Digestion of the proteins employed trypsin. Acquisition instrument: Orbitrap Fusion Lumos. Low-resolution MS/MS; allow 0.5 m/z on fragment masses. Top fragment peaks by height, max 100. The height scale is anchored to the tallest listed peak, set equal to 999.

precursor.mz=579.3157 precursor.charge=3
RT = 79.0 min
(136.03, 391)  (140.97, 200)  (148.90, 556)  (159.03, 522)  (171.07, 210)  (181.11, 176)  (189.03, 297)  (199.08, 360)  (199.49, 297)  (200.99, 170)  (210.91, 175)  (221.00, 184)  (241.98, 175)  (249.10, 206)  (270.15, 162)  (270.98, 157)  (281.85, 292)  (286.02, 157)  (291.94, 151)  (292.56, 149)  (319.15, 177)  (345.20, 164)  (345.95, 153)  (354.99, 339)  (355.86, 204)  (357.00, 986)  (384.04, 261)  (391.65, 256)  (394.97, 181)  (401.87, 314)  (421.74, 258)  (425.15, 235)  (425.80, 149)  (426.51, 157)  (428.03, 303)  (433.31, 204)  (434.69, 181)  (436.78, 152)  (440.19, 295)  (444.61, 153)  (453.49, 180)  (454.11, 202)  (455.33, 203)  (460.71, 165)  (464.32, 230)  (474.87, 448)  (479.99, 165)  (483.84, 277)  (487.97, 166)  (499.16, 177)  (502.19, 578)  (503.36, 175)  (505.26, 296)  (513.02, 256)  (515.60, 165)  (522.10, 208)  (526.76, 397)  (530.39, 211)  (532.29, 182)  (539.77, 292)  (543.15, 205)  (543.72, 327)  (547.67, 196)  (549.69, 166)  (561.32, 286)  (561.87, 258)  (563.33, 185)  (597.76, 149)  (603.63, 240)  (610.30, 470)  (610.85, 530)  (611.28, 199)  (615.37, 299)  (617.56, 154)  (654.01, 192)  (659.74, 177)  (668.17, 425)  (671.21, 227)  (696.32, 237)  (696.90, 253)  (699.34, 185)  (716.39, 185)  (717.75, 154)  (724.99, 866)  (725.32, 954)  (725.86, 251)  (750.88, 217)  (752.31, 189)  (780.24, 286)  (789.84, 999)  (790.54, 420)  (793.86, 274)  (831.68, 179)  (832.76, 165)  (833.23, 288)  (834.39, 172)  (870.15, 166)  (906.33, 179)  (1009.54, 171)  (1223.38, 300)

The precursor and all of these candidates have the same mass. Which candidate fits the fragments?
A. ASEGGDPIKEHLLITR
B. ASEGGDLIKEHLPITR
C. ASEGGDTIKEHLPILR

Option A: ASEGGDPIKEHLLITR.

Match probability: 0.99
Interpreted peaks:
789.84,y14^2
725.32,y13^2
502.19,y4
610.85,y10^2
159.03,b2
668.17,y11^2
526.76,y14^3
354.99,b8-H2O^2
428.03,b9^2
615.37,y5
505.26,y8^2
561.32,b11^2
483.84,b10-H2O^2 or y13^3
384.04,b5-H2O
696.32,y12^2
140.97,b2-H2O
752.31,y6
499.16,b6-H2O
503.36,y4 M+1
1009.54,y8
345.20,b4